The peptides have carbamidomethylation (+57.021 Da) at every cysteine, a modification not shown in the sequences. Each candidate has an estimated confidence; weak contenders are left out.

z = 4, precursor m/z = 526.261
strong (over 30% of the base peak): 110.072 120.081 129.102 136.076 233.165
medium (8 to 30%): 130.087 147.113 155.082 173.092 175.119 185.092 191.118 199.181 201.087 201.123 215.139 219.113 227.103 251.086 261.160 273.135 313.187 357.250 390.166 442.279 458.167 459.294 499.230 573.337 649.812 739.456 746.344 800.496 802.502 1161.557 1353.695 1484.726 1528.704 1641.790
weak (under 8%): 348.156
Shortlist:
#1 IFAEITEHCGELENPSKK, high
PTMs: only the fixed ones
Explained intensity: 64%
Bonds covered: 8 of 17
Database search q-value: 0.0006
Order not fixed by the main ion series: I1-F2, A3-E4, T6-E7, C9-E13, P15-K17
Peak annotations: y1 +K at 147.113, y4 +PSK at 459.294, y5 +N at 573.337, y10 at 1161.557, y11^2 +H at 649.812, y13 +TE at 1528.704, y14 +I at 1641.790, b2 +IF at 261.160, y1-H2O at 129.102, y1-NH3 at 130.087, a2 at 233.165, int(AE-CO) at 173.092, int(PS) at 185.092, int(FA-CO) at 191.118, int(AE) at 201.087, int(IT) at 215.139, int(FA) at 219.113, int(PSK) at 313.187, int(FAE) at 348.156, Imm-H at 110.072, Imm-F at 120.081

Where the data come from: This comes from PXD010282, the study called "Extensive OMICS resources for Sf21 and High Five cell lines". Species in the dataset: Spodoptera frugiperda and Trichoplusia ni. Proteolysis: trypsin. Fragments with a clear isotope pattern were recalculated as singly charged ions.